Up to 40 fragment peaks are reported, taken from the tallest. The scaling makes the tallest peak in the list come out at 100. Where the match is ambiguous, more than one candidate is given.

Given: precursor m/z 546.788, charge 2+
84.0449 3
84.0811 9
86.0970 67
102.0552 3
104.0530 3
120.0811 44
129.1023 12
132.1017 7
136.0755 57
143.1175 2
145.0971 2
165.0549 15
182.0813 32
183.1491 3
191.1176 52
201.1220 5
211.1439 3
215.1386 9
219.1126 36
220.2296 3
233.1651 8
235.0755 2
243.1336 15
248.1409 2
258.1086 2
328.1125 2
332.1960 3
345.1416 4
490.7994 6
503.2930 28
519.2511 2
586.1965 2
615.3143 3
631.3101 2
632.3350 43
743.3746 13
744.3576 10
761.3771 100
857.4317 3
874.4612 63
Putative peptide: AFIEESRQL
Conf.: near certain
Other contenders: none in contention
Modified residues: none; Intensity explained: 71%; Bonds covered: 5 of 8; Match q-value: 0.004; Protein match: Protein Smaug homolog 2 (SAMD4B, Q5PRF9); Organism: Homo sapiens; Measured neutral mass: 1091.561 Da; Order not shown by the fragments: A1-F2, S6-Q8
Interpreted peaks: 761.38 y6; 86.10 immonium L/I; 874.46 y7; 191.12 a2; 120.08 immonium F; 632.34 y5; 219.11 b2; 503.29 y4; 243.13 y2-NH3; 744.36 y6-NH3; 132.10 y1; 102.06 immonium E; 857.43 y7-NH3; 332.20 b3; 84.04 immonium E-H2O; 615.31 y5-NH3

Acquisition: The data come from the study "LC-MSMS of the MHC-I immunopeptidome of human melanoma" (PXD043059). The biological material was derived from Homo sapiens. Sample details: extract: MHC class I immunoprecipitated peptides. Measurement was carried out with no protease digestion. The experiment used orbitrap as its mass spectrometer.